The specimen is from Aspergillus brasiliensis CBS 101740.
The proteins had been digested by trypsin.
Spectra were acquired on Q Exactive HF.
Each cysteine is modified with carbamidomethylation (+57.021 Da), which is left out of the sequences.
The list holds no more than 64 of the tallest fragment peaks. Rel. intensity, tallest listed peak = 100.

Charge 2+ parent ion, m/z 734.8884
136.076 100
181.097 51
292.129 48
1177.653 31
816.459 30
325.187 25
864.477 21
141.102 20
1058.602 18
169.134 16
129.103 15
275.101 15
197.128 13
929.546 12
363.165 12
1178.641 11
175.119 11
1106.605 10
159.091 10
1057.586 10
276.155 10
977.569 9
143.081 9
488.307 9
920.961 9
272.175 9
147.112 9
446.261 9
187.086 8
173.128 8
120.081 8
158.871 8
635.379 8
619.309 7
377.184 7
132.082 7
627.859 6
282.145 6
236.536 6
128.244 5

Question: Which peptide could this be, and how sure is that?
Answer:
  YQAEITQFIVEK (prob. 99%)

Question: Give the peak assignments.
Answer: 120.081 is F immonium, 129.103 is y1-H2O, 136.076 is Y immonium, 147.112 is y1, 275.101 is b2-NH3, 276.155 is y2, 292.129 is b2, 363.165 is b3, 377.184 is internal-TQF, 488.307 is y4, 635.379 is y5, 864.477 is y7, 977.569 is y8, 1106.605 is y9, 1177.653 is y10